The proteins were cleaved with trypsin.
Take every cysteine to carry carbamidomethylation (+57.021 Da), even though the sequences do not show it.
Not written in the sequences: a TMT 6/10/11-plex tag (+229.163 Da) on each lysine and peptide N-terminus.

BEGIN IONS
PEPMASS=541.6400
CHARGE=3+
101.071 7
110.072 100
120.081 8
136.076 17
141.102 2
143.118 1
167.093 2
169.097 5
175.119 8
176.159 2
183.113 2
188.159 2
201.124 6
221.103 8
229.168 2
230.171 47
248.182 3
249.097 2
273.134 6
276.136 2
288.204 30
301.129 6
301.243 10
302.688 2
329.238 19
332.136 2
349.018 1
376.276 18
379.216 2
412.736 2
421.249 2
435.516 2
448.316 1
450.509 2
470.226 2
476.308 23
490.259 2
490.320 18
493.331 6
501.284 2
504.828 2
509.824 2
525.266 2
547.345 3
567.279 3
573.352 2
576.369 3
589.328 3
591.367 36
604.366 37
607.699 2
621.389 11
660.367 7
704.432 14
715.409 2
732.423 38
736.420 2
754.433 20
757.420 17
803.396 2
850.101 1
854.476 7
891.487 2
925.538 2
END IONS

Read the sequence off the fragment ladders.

The neutral mass of the precursor (m/z 541.6400, 3+) is 1621.898 Da.

Reading the y ions from the C-terminus, with water plus a proton (19.018) as the start:
y1 376.276: +357.258 = K(+229.16)
y2 490.320: +114.044 = N
y3 591.367: +101.047 = T
y4 754.433: +163.066 = Y
y5 891.487: +137.054 = H
From the final y ion to the whole peptide (MH+): 731.42 = a gap (residues unknown)

b fragments, read from the N-terminus, starting with one proton (1.007):
b1 329.238: +328.231 = V with the terminal +229.16
b2 476.308: +147.070 = F
b3 604.366: +128.058 = Q
b4 732.423: +128.057 = Q

VFQQHYTNK is the matched peptide, and its calculated mass is 1621.898 Da.

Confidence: firm, 99%
Ion assignments: 101.07 [immonium Q] | 110.07 [immonium H] | 120.08 [immonium F] | 136.08 [immonium Y] | 230.17 [tag ion] | 273.13 [internal HY-CO] | 276.14 [internal FQ] | 301.13 [internal HY] | 301.24 [a(1)] | 329.24 [b(1)] | 376.28 [y(1)] | 448.32 [a(2)] | 476.31 [b(2)] | 490.32 [y(2)] | 573.35 [y(3)-H2O] | 576.37 [a(3)] | 591.37 [y(3)] | 604.37 [b(3)] | 704.43 [a(4)] | 732.42 [b(4)] | 736.42 [y(4)-H2O] | 754.43 [y(4)] | 891.49 [y(5)]